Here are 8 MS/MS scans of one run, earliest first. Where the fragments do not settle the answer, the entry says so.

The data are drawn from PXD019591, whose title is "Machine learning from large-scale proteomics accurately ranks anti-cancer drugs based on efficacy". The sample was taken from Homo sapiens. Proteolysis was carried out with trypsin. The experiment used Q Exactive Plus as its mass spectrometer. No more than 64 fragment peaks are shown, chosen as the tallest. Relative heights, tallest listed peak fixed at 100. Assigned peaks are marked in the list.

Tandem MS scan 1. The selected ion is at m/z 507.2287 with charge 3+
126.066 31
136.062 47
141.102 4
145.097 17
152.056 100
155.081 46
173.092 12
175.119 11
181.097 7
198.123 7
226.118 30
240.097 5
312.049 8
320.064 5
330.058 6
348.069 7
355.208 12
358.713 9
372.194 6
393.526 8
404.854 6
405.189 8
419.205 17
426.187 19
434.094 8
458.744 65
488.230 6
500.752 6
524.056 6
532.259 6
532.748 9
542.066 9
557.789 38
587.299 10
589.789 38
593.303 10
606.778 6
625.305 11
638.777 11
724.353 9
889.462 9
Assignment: no confident match

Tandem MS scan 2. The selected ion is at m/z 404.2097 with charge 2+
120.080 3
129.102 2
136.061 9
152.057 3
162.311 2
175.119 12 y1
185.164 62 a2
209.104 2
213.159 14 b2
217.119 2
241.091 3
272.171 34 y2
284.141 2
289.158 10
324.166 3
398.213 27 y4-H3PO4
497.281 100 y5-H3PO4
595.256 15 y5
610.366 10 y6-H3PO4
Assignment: VIVGS[Phospho]PR
Confidence: 45%
Close rivals: VLVGS[Phospho]PR (45%)
The sequence fits with Ile and with Leu.

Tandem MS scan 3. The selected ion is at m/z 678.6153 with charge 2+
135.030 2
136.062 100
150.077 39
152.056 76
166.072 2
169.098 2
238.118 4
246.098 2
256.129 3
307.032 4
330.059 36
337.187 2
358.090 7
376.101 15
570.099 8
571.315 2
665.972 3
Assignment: unassigned

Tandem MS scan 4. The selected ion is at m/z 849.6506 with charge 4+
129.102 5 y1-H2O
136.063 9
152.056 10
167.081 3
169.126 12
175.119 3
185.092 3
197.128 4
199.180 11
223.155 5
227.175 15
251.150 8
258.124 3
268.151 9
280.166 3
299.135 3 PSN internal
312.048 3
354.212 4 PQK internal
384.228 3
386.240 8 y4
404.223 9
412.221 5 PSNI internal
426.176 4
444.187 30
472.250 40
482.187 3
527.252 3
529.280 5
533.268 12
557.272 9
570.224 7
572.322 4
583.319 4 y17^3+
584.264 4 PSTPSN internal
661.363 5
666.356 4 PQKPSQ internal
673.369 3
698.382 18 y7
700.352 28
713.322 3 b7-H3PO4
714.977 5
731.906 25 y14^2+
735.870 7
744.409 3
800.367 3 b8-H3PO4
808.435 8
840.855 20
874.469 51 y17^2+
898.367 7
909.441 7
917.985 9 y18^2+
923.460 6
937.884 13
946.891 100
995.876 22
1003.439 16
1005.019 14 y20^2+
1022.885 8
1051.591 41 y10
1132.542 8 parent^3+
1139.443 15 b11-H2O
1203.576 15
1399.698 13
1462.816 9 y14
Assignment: ATS[Phospho]PLC[Carbamidomethyl]TSTASMVSSSPSTPSNIPQKPSQPAAK
Confidence: 45%
Close rivals: ATSPLC[Carbamidomethyl]TSTAS[Phospho]MVSSSPSTPSNIPQKPSQPAAK (15%); ATSPLC[Carbamidomethyl]TS[Phospho]TASMVSSSPSTPSNIPQKPSQPAAK (5%); AT[Phospho]SPLC[Carbamidomethyl]TSTASMVSSSPSTPSNIPQKPSQPAAK (5%)
The doubt is over which residue is modified.

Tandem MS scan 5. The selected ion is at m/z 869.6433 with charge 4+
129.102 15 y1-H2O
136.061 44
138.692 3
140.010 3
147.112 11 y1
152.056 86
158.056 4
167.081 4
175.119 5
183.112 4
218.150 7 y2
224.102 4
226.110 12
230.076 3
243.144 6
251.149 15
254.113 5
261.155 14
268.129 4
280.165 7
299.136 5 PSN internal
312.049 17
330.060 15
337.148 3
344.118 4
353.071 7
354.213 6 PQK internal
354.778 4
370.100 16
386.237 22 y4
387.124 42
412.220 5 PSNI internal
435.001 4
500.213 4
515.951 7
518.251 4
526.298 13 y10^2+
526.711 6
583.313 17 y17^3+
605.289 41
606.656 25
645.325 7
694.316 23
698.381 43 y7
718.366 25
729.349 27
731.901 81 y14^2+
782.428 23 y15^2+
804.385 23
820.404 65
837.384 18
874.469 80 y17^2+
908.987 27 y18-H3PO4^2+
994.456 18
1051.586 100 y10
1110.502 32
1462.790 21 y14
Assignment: ATS[Phospho]PLC[Carbamidomethyl]TSTASMVSSS[Phospho]PSTPSNIPQKPSQPAAK
Confidence: 40%
Close rivals: AT[Phospho]SPLC[Carbamidomethyl]TSTASMVSSS[Phospho]PSTPSNIPQKPSQPAAK (5%); ATSPLC[Carbamidomethyl]TS[Phospho]TASMVSSS[Phospho]PSTPSNIPQKPSQPAAK (5%)
The doubt is over which residue is modified.

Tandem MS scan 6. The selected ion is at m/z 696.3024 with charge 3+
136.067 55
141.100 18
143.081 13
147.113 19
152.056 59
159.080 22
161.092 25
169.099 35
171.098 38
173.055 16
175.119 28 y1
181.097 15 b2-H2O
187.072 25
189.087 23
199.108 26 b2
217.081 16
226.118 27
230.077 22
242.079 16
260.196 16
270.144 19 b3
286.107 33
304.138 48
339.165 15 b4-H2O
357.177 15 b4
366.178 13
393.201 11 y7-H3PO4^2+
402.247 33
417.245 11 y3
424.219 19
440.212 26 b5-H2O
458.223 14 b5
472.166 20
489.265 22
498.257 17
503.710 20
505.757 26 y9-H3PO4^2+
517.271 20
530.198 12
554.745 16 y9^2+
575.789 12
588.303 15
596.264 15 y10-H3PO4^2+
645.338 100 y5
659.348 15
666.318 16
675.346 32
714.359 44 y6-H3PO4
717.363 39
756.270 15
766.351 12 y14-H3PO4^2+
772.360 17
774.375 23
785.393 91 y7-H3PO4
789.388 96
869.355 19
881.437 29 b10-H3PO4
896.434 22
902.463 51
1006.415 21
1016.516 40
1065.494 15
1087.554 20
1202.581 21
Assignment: TPASTPVSGT[Phospho]PQAS[Phospho]PMIER
Confidence: 90%
Close rivals: TPASTPVS[Phospho]GTPQAS[Phospho]PMIER (10%)
The doubt is over which residue is modified.
Precursor error: +0.5 ppm | Matched intensity: 30% | Source protein: BAR/IMD domain-containing adapter protein 2-like 1 (BAIAP2L1, Q9UHR4) | Protein's organism: Homo sapiens

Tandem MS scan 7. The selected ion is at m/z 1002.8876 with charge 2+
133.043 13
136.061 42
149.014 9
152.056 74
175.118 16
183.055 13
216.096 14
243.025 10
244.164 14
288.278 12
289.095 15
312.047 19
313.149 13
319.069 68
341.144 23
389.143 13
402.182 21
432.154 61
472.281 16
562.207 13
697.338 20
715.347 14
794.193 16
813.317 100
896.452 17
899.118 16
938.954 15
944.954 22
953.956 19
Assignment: no confident match

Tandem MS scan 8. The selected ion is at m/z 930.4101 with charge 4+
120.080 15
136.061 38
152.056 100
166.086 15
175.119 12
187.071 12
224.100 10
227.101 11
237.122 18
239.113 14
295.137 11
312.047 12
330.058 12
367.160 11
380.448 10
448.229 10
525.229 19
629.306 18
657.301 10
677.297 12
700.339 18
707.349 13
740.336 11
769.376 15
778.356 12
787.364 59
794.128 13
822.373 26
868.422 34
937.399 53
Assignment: not identified